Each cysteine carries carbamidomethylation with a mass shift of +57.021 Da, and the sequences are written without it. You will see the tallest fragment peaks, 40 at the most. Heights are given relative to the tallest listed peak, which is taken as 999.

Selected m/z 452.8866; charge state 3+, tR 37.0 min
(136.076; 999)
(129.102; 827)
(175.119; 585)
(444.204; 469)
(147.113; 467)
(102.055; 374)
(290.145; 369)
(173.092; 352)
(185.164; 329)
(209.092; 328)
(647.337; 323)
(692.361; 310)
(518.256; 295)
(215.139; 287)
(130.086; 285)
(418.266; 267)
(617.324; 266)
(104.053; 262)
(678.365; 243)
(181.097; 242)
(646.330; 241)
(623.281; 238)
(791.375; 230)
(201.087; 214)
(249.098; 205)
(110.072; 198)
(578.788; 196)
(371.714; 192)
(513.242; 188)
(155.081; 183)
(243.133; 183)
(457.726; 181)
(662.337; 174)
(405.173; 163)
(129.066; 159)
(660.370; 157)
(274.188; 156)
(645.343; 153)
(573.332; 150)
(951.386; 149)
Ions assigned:
| m/z | ion |
|---|---|
| 147.113 | y1 |
| 623.281 | y6 |
| 457.726 | y8++ |
| 578.788 | y10++ |
| 201.087 | b2 |
| 129.102 | y1-H2O |
| 130.086 | y1-NH3 |
| 513.242 | y9-H2O++ |
| 173.092 | a2 |
| 102.055 | imm(E) |
| 136.076 | imm(Y) |
Leading candidate: AELEYKCASSAK (good, 90%)
Formula: C57H93N15O21S
Explained intensity: 37%
Backbone bonds with an ion: 4 of 11
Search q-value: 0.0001
Source protein: Thrombomodulin (Thbd, P15306)
Organism: Mus musculus
Precursor neutral mass: 1355.638 Da
Order not fixed by the main ion series: A1-E2, L3-E4, Y5-K6, C7-A11

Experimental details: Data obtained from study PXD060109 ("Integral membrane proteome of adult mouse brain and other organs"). The biological material was derived from Mus musculus. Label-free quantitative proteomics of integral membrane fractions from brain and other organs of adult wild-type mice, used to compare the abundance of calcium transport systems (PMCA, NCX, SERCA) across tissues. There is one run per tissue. Recorded for this sample: genotype: wild type; material: lung; extract: integral membrane fraction (carbonate-extracted); time: adult. Digestion was done with trypsin.